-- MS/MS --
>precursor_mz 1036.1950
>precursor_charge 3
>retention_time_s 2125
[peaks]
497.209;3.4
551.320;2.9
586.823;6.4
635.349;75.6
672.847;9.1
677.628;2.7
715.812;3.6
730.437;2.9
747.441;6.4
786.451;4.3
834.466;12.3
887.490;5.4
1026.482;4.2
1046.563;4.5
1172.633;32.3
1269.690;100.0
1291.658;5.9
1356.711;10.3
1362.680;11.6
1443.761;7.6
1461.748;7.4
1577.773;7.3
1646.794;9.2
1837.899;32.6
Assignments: 786.451 (y6), 887.490 (y7), 1172.633 (y10), 586.823 (y10(2+)), 1269.690 (y11), 635.349 (y11(2+)), 1356.711 (y12), 1443.761 (y13), 551.320 (b5), 747.441 (b7), 834.466 (b8), 1046.563 (b10), 1291.658 (b13), 1362.680 (b14), 1461.748 (b15), 1837.899 (b19), 672.847 (b14-H2O(2+)), 1646.794 (b17-NH3)
Shortlist: {"[Gln->pyro-Glu]-QLKPTPVSPDGSTAVDSSSPPSTTELQIQR": 0.90}
Modifications: cyclisation to pyroglutamate on the N-terminus
Molecular formula: C132H216N36O50
Calculated mass: 3105.5466 Da
Explained intensity: 93%
Bond coverage: 13 of 29
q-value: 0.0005
Observed mass: 3105.563 Da

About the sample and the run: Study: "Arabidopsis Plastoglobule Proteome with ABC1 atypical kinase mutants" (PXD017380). Sample organism: Arabidopsis thaliana. Sample details: strain: Col-0; time: 2.5 weeks growth; medium: soil, 16 hour photoperiod. Peptides were produced with trypsin as the protease. MS used: Q Exactive.